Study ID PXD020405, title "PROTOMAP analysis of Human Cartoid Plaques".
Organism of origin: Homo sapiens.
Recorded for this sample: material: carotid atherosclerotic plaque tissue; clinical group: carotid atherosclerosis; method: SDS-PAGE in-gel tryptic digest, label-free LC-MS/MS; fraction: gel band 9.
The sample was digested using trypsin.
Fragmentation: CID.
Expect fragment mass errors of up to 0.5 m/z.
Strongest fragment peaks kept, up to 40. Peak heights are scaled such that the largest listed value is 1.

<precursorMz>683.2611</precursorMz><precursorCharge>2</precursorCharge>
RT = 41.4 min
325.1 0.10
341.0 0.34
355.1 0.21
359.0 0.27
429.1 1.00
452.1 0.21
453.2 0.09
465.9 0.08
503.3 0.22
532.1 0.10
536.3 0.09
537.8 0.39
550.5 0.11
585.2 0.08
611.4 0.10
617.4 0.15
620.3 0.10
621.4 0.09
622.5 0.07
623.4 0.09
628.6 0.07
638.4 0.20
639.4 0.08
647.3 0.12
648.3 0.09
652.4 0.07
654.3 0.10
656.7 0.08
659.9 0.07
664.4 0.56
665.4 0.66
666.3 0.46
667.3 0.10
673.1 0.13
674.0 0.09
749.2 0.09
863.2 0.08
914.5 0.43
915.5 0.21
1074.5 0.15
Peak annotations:
503.3	y4
617.4	y5 +N
914.5	y8 +PAE
1074.5	y9 +C[Carbamidomethyl]
537.8	y9^2
452.1	b3 +C[Carbamidomethyl]MC[Carbamidomethyl]
620.3	b5 +PA
749.2	b6 +E
863.2	b7 +N
453.2	b3 iso1
915.5	y8 iso1
Rank 1: C[Carbamidomethyl]MC[Carbamidomethyl]PAENPGC[Propionamide]R
Confidence: more likely than not, 70%
Neutral mass: 1364.508 Da